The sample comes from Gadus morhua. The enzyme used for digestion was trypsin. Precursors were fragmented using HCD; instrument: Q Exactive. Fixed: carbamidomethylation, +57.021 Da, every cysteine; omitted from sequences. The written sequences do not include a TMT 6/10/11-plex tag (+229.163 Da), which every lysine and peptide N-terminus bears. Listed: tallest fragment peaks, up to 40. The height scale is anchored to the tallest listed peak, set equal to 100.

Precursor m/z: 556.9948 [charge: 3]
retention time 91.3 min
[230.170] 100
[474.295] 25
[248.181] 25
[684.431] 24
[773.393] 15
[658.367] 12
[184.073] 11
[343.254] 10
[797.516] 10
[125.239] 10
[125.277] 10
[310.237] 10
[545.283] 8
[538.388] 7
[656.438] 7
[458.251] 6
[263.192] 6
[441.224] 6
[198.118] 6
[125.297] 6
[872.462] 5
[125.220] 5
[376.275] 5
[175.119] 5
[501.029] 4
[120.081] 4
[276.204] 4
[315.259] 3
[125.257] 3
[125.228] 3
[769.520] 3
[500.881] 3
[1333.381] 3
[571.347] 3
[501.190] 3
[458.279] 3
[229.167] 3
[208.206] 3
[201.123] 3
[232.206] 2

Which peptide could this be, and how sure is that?
LMPLLVDLSPWR
Estimated confidence: secure, 99%

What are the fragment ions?
175.119 (y1); 230.170 (intact tag); 315.259 (a1); 343.254 (b1); 441.224 (y3-NH3); 458.251 (y3); 474.295 (b2); 545.283 (y4); 571.347 (b3); 656.438 (a4); 658.367 (y5); 684.431 (b4); 769.520 (a5); 773.393 (y6); 797.516 (b5); 872.462 (y7)

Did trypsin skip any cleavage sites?
The peptide contains none.

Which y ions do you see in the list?
y1, y3, y4, y5, y6 and y7.